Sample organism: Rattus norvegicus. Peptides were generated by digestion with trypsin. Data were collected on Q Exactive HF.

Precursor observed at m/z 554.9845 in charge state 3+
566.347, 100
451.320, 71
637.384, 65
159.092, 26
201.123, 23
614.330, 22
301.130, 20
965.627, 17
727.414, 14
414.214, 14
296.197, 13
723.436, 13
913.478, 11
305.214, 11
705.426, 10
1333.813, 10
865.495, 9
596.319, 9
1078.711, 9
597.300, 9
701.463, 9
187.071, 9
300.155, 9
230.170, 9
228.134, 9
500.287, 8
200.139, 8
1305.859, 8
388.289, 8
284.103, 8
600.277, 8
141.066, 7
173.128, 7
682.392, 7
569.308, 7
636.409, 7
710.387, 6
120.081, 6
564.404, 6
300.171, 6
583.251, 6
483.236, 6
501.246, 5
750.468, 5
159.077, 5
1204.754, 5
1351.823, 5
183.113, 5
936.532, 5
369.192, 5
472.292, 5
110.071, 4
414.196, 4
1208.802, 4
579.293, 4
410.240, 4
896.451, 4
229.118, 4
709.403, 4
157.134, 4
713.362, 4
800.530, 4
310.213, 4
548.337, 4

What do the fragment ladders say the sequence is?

At charge 3+, a precursor m/z of 554.9845 gives a neutral mass of 1661.932 Da.

Series: y; read from: C-terminus; start: water plus a proton (19.018):
y1 451.320: +432.302 = K(+304.21)
y2 566.347: +115.027 = D
y3 637.384: +71.037 = A
y4 750.468: +113.084 = L/I
y5 865.495: +115.027 = D
y6 936.532: +71.037 = A
MH+ exceeds the last y ion by 726.41, corresponding to a gap (residues unknown)

Start at 1.007 (a proton) and follow the b series from the N-terminus:
b2 201.123: +200.116 = a gap, perhaps L/I + S, or T + V
b4 500.287: +299.164 = a gap, perhaps L/I + W
b5 614.330: +114.043 = N
b6 727.414: +113.084 = L/I
b ion 913.478: +186.064 = a gap, perhaps W, or A + D, or E + G

Reading, N- to C-terminus: [200.116][299.164]NLADLADK[+304.2071] (unresolved stretches are given as masses). L = Leu or Ile.

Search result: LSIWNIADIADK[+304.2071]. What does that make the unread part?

- LS: calculated 200.116, observed 200.116
- IW: calculated 299.163, observed 299.164
Its calculated mass is 1661.931 Da, and the precursor gives 1661.932.

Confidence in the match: 0.99
Fragment ions:
566.347	y2
451.320	y1
637.384	y3
159.092	Imm-W
201.123	b2
614.330	b5
301.130	int(WN)
727.414	b6
414.214	int(IWN)
296.197	b3-H2O
913.478	b8
305.214	intact tag
865.495	y5
596.319	b5-H2O
597.300	b5-NH3
187.071	int(AD)
300.155	int(IAD)
228.134	int(NI)
500.287	b4
200.139	int(NI-CO)
173.128	a2
710.387	b6-NH3
300.171	int(IW)
501.246	int(SIWN)
750.468	y4
159.077	int(AD-CO)
183.113	b2-H2O
936.532	y6
472.292	a4
414.196	int(NIAD)
896.451	b8-NH3
229.118	int(DI)
709.403	b6-H2O
548.337	y2-H2O